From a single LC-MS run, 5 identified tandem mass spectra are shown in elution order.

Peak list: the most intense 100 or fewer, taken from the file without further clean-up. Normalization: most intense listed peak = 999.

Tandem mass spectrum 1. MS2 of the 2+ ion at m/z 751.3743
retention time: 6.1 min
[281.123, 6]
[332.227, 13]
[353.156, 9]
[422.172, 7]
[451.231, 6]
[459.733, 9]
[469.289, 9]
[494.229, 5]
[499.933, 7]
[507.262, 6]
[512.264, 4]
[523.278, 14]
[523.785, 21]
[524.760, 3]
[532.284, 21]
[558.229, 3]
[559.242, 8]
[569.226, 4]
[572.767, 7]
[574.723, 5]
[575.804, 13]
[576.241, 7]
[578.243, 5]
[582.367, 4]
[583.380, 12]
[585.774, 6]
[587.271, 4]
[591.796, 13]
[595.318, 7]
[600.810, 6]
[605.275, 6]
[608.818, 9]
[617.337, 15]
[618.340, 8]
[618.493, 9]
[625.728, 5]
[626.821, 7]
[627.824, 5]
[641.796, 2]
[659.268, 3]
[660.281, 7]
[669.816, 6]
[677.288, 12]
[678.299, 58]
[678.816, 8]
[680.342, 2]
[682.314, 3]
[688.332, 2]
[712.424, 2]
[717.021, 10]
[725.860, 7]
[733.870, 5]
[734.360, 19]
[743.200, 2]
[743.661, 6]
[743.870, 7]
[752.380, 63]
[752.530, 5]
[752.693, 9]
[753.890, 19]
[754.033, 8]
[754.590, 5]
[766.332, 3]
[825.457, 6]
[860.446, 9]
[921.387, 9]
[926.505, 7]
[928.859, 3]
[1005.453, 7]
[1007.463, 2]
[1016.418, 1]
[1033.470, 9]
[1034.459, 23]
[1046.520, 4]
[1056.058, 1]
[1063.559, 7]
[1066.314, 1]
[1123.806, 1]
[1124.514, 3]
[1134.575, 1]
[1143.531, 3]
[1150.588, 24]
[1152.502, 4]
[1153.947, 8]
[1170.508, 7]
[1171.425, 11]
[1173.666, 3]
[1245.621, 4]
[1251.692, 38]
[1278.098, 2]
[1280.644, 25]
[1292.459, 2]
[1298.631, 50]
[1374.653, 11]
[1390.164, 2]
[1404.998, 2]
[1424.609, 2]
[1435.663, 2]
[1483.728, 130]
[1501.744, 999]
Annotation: 332.227 -> y3 +KGK; 469.289 -> y4 +H; 582.367 -> y5 +I; 825.457 -> y7 +NE; 926.505 -> y8 +T; 1063.559 -> y9 +H; 532.284 -> y9 2+; 1150.588 -> y10 +S; 575.804 -> y10 2+; 576.241 -> b5; 677.288 -> b6 +T; 1033.470 -> b9 +NEI; 1170.508 -> b10 +H; 1298.631 -> b11 +K; 1046.520 -> y9-NH3; 523.278 -> y9-H2O 2+; 558.229 -> b5-H2O; 659.268 -> b6-H2O; 1016.418 -> b9-NH3; 1152.502 -> b10-H2O; 669.816 -> b12-NH3 2+; 1501.744 -> precursor
Match: SYTSHTNEIHKGK
Probability: 90%
Formula: C64H100N20O22
Precursor mass error: +1.3 ppm
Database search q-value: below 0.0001
Taxon: Homo sapiens

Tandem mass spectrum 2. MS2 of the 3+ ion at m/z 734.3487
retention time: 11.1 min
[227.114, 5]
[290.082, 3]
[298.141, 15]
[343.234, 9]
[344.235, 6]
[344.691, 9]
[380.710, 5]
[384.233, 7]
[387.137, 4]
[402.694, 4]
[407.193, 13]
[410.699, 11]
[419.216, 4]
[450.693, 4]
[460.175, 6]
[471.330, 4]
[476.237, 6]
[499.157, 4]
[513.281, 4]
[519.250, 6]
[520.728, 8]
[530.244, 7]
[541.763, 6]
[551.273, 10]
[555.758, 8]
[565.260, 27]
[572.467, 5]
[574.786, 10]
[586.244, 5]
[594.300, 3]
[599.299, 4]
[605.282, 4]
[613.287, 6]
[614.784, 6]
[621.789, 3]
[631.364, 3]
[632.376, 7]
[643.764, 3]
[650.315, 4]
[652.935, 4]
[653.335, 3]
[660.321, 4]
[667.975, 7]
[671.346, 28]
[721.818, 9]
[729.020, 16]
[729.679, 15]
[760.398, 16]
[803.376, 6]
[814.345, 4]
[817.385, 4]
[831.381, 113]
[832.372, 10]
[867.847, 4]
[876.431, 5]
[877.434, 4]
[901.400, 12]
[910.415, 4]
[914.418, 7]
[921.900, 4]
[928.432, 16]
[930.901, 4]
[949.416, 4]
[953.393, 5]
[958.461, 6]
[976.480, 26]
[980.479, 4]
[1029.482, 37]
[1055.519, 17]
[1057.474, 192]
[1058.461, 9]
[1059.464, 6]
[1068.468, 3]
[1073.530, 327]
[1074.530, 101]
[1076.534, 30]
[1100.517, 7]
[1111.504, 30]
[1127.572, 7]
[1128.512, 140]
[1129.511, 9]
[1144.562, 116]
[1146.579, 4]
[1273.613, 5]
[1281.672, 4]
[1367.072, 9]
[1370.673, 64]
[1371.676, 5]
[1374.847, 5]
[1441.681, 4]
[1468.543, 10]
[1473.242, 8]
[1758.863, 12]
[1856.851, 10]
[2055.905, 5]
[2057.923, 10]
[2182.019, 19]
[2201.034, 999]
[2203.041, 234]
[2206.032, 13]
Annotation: 343.234 -> y3 +PVK; 471.330 -> y4 +K; 631.364 -> y5 +C[+57.0215]; 760.398 -> y6 +E; 380.710 -> y6 2+; 976.480 -> y8 +TD; 1073.530 -> y9 +P; 1144.562 -> y10 +A; 1273.613 -> y11 +E; 1370.673 -> y12 +P; 384.233 -> b3 +NLR; 513.281 -> b4 +E; 671.346 -> b6 +GT; 831.381 -> b7 +C[+57.0215]; 928.432 -> b8 +P; 1057.474 -> b9 +E; 1128.512 -> b10 +A; 613.287 -> b11 2+ +P; 958.461 -> y8-H2O; 1055.519 -> y9-H2O; 653.335 -> b6-H2O; 814.345 -> b7-NH3; 407.193 -> b7-H2O 2+; 910.415 -> b8-H2O; 520.728 -> b9-NH3 2+; 555.758 -> b10-H2O 2+; 1029.482 -> a9; 1100.517 -> a10; 2201.034 -> precursor; 290.082 -> internal EC[+57.0215]; 298.141 -> internal PEA; 387.137 -> internal C[+57.0215]PE; 1074.530 -> y9 13C; 1129.511 -> b10 13C; 1371.676 -> y12 13C
Match: NLREGTC[+57.0215]PEAPTDEC[+57.0215]KPVK
Probability: 90%
Formula: C90H149N27O33S2
Precursor mass error: -0.4 ppm
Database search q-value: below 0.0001
Taxon: Homo sapiens

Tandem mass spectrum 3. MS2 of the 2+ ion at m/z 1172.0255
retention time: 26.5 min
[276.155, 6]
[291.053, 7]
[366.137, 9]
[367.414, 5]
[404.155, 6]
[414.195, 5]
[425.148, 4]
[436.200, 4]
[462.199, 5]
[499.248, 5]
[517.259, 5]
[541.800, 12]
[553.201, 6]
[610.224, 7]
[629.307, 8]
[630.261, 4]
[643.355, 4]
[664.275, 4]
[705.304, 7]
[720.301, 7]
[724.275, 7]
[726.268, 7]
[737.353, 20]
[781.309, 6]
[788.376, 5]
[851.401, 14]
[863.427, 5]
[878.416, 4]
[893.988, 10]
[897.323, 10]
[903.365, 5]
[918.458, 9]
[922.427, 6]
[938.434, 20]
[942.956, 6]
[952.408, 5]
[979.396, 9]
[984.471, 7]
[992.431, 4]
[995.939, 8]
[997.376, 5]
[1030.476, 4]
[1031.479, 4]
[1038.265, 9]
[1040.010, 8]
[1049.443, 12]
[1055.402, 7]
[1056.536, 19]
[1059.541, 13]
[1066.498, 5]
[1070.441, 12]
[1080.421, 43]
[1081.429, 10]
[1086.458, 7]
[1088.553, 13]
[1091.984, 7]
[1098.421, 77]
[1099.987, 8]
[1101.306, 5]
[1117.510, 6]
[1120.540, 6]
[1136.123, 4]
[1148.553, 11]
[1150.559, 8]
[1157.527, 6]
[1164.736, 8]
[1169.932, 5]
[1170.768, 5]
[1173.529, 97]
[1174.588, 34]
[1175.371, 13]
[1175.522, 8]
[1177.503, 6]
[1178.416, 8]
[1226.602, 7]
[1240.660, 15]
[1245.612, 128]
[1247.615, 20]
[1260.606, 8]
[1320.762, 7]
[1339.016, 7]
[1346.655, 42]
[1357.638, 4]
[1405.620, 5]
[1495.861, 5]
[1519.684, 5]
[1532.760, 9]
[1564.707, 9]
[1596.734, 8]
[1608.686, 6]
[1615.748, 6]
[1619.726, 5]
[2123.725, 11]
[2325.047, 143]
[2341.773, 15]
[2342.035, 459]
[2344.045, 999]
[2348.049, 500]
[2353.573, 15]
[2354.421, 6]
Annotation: 276.155 -> y2 +EK; 737.353 -> y6; 851.401 -> y7 +N; 938.434 -> y8 +S; 1148.553 -> y10 +PI; 1245.612 -> y11 +P; 1346.655 -> y12 +T; 1532.760 -> y13 +W; 425.148 -> b3 +YTC[+57.0215]; 553.201 -> b4 +Q; 610.224 -> b5 +G; 724.275 -> b6 +N; 997.376 -> b8 +SW; 1098.421 -> b9 +T; 1405.620 -> b12 +PPI; 1080.421 -> b9-H2O; 1070.441 -> a9; 1081.429 -> b9-H2O 13C
Match: YTC[+57.0215]QGNSWTPPISNSLTC[+57.0215]EK
Probability: 90%
Formula: C99H151N27O35S2
Precursor mass error: +2.4 ppm
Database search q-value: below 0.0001
Taxon: Homo sapiens

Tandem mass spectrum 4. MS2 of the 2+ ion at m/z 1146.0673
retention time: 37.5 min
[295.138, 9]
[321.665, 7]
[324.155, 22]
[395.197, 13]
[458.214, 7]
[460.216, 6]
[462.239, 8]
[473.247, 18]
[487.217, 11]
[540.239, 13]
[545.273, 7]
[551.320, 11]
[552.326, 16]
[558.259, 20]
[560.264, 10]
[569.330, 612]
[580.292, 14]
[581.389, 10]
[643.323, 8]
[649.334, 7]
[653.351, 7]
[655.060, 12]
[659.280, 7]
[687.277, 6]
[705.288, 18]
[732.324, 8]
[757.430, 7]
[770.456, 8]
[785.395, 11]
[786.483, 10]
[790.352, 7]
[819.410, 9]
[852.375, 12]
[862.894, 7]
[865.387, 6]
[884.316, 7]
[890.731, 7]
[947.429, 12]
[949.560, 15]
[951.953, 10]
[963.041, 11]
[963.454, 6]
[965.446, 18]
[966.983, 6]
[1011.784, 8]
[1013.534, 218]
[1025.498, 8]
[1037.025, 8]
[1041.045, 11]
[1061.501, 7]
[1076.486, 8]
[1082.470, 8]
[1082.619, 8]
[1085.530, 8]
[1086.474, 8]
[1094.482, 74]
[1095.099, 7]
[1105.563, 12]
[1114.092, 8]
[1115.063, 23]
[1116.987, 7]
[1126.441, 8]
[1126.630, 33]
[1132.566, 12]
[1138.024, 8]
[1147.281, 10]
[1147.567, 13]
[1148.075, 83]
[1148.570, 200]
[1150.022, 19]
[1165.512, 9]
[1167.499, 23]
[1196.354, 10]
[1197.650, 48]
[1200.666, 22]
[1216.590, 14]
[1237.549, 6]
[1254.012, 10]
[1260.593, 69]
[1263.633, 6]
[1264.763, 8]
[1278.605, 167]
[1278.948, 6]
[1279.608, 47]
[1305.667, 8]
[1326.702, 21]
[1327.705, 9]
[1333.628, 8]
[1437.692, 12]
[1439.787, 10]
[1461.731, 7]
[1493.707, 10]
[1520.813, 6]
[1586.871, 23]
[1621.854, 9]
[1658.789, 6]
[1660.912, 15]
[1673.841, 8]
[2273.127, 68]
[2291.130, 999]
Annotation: 569.330 -> y5; 1013.534 -> y9; 1126.630 -> y10 +I; 1197.650 -> y11 +A; 1326.702 -> y12 +E; 1439.787 -> y13 +L; 1586.871 -> y14 +F; 966.983 -> y18 2+; 487.217 -> b6; 558.259 -> b7 +A; 705.288 -> b8 +M[+15.9949]; 965.446 -> b10 +FL; 1094.482 -> b11 +E; 1165.512 -> b12 +A; 1278.605 -> b13 +I; 551.320 -> y5-H2O; 540.239 -> b7-H2O; 687.277 -> b8-H2O; 947.429 -> b10-H2O; 1076.486 -> b11-H2O; 1260.593 -> b13-H2O; 2291.130 -> precursor; 324.155 -> internal PPE; 1279.608 -> b13 13C; 1327.705 -> y12 13C
Match: GTEAAGAM[+15.9949]FLEAIPM[+15.9949]SIPPEVK
Probability: 90%
Formula: C101H163N23O33S2
Precursor mass error: -1.1 ppm
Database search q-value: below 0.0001
Taxon: Homo sapiens

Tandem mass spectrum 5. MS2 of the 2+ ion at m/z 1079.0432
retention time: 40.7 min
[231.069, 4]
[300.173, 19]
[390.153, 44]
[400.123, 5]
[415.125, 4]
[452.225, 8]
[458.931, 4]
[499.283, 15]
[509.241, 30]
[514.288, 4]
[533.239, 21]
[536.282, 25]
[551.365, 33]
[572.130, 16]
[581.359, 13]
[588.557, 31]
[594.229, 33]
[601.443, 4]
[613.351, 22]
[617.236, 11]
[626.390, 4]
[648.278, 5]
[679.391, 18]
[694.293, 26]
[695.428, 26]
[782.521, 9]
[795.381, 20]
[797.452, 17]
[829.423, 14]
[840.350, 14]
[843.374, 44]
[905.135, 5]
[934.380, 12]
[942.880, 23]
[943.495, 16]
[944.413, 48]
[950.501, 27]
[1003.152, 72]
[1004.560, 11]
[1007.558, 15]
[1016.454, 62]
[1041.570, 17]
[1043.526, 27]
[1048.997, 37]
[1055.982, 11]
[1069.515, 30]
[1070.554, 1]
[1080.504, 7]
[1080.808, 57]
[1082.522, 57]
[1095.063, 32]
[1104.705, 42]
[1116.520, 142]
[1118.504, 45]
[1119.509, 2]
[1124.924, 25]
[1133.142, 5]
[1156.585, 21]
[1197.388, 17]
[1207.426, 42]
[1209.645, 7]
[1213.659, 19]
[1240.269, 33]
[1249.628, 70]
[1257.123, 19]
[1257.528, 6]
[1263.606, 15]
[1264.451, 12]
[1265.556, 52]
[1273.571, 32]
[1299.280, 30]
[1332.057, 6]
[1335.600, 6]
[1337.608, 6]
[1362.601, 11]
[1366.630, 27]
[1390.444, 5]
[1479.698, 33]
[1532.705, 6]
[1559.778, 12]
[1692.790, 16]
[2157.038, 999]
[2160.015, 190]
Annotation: 452.225 -> y3 +NYR; 509.241 -> y4 +G; 843.374 -> y7 +GNY; 944.413 -> y8 +T; 1116.520 -> y10 +TA; 300.173 -> b2 +LW; 829.423 -> b7; 1041.570 -> b9 +LV; 1213.659 -> b11 +TA
Match: LWEGLTELVTATGNYGNYR
Probability: 90%
Formula: C97H145N25O31
Precursor mass error: +8.3 ppm
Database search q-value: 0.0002
Taxon: Homo sapiens

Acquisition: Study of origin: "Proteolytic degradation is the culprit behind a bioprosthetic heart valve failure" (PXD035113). The biological material was derived from Homo sapiens. Protease for the digest: trypsin. Instrument used: maXis.